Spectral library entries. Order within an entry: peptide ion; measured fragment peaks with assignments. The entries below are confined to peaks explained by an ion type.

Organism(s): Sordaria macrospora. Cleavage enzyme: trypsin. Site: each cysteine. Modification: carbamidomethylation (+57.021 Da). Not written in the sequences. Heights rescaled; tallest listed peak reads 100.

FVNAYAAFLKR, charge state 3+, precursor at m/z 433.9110
[120.081, 100] F immonium
[219.149, 58] a2
[705.439, 57] y6
[868.503, 42] y7
[634.401, 31] y5
[136.076, 26] Y immonium
[158.092, 21] y1-NH3
[563.367, 17] y4
[186.087, 16] int NA
[939.541, 15] y8
[175.119, 11] y1
[349.150, 11] int NAY
[207.113, 9] int AY-CO
[247.144, 8] b2
[416.298, 7] y3
[235.107, 6] int AY
[527.293, 6] y9++
[214.118, 5] int VN
[353.224, 5] y6++
[1036.553, 4] y9-NH3
[285.155, 3] int VNA
[303.214, 3] y2
[306.143, 3] int AYA
[317.705, 3] y5++
[576.831, 2] y10++
[688.416, 2] y6-NH3
[420.189, 2] int NAYA
[286.187, 2] y2-NH3
[361.187, 2] b3
[290.150, 1] int AAF
[282.186, 1] y4++
Probability correct: 99%

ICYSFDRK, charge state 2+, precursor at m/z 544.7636
[815.405, 100] y6
[86.097, 89] L/I immonium
[652.342, 51] y5
[274.122, 37] b2
[975.436, 36] y7
[303.214, 17] y2
[488.221, 16] y7++
[296.106, 16] int CY-CO
[136.076, 14] Y immonium
[246.127, 11] a2
[565.309, 9] y4
[797.394, 7] y6-H2O
[133.043, 5] C(cam) immonium
[324.101, 5] int CY
[798.375, 4] y6-NH3
[418.241, 4] y3
[479.705, 4] y7-NH3++
[479.214, 3] y7-H2O++
[634.329, 3] y5-H2O
[84.081, 3] K-NH3 immonium
[129.102, 2] y1-H2O
[958.402, 2] y7-NH3
[957.419, 2] y7-H2O
[411.133, 2] int CYS
[408.207, 1] y6++
[635.315, 1] y5-NH3
[286.188, 1] y2-NH3
[506.236, 1] int SFDR
[147.112, 1] y1
Probability correct: 99%

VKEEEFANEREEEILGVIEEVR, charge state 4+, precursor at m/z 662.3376
[645.357, 100] y5
[1619.710, 97] b13
[801.450, 93] y7
[532.273, 77] y4
[1732.797, 49] b14
[1902.905, 47] b16
[274.187, 25] y2
[403.231, 22] y3
[1704.805, 19] a14
[744.433, 16] y6
[2001.982, 14] b17
[1490.667, 12] b12
[914.531, 10] y8
[858.384, 8] b14-NH3++
[1591.718, 7] a13
[801.849, 6] b13-NH3++
[215.139, 5] int EI-CO
[228.171, 5] b2
[514.262, 5] y4-H2O
[243.133, 4] int EI
[943.447, 4] b16-NH3++
[1845.881, 4] b15
[357.212, 4] b3
[259.092, 3] int EE
[762.356, 3] b6
[270.181, 3] int LGV
[257.161, 2] y2-NH3
[857.901, 2] b14-H2O++
[1232.587, 2] b10
[833.393, 2] b7
[515.250, 2] y4-NH3
[385.223, 2] y3-H2O
Probability correct: 99%

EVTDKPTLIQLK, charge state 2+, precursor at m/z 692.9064
[812.523, 100] y7
[129.102, 51] y1-H2O
[201.123, 39] a2
[1156.693, 21] y10
[260.197, 17] y2
[147.113, 16] y1
[229.118, 16] b2
[683.900, 15] parent-H2O++
[940.621, 13] y8
[578.850, 12] y10++
[244.129, 11] int DK
[1055.641, 10] y9
[211.108, 10] b2-H2O
[997.555, 9] b9
[388.254, 9] y3
[666.419, 9] int PTLIQL
[553.332, 9] int PTLIQ
[371.230, 8] y3-NH3
[884.469, 8] b8
[866.465, 8] b8-H2O
[370.244, 8] y3-H2O
[1125.615, 7] b10
[345.176, 7] int TDK
[501.339, 7] y4
[130.086, 7] y1-NH3
[312.154, 7] b3-H2O
[979.551, 6] b9-H2O
[327.166, 6] int TDK-H2O
[217.082, 6] int TD
[715.469, 5] y6
[242.150, 5] int IQ
[312.191, 5] int PTL
[425.275, 5] int PTLI
[794.514, 5] y7-H2O
[470.815, 4] y8++
[445.193, 4] b4
[614.422, 4] y5
[628.382, 4] y11++
[330.166, 4] b3
[102.055, 3] a1
[242.186, 3] y2-H2O
[427.180, 3] b4-H2O
[573.282, 2] b5
Probability correct: 99%